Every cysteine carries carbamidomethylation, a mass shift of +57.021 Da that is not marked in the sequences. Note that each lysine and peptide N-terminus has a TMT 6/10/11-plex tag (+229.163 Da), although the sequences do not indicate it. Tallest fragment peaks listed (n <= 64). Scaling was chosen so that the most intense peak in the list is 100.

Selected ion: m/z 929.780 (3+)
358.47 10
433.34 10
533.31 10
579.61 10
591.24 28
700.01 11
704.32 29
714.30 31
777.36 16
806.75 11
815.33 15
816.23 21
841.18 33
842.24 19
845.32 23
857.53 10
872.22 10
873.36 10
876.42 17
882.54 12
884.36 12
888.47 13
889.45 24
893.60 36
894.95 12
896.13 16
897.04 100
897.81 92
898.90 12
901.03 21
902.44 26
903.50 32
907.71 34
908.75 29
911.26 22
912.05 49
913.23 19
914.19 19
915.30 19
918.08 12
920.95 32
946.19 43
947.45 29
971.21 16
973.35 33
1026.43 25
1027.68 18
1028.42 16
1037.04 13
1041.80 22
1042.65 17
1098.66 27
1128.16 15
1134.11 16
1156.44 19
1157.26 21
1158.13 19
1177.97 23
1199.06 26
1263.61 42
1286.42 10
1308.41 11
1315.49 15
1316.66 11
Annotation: 912.05 is y16-H2O^2 or y8 | 946.19 is b6 | 841.18 is y7 | 973.35 is b15^2 | 920.95 is y16^2 | 714.30 is b4 | 704.32 is y6 | 591.24 is y5 | 1098.66 is b17^2 | 1026.43 is y9 | 845.32 is b5 | 1041.80 is b16^2 | 1157.26 is y10 | 816.23 is y14^2 | 842.24 is y7 13C | 1156.44 is b8 | 1158.13 is y10 13C | 1134.11 is b18^2 | 971.21 is y17^2 | 815.33 is b12^2 | 1037.04 is y18^2 | 872.22 is y15^2 or b13-H2O^2 | 1286.42 is y11
Possible identities:
#1 QIQDMTPLSEQEMNAHLAEESR with an M+1 precursor | good, 90%
Molecular formula: C112[13C]4H189N32[15N]O42S2
Bond coverage: 11 of 21
Protein match: Plexin-D1 (PLXND1, Q9Y4D7)
Observed mass: 2786.318 Da (M+1 peak)
Residues whose order the peaks leave open: Q1-D4, P7-L8, S9-Q11, N14-A15, E19-R22

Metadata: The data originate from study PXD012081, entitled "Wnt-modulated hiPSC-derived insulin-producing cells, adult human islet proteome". Source organism: Homo sapiens. Sample conditions: run type: fraction series; material: hiPSC-derived pancreatic endocrine cells and adult pancreatic islets (mixed in TMT pool); extract: basic pH reversed-phase peptide fraction. Digestion of the proteins employed trypsin. Spectra were acquired by CID fragmentation; the instrument was Orbitrap Fusion. Low-resolution MS/MS; allow 0.5 m/z on fragment masses.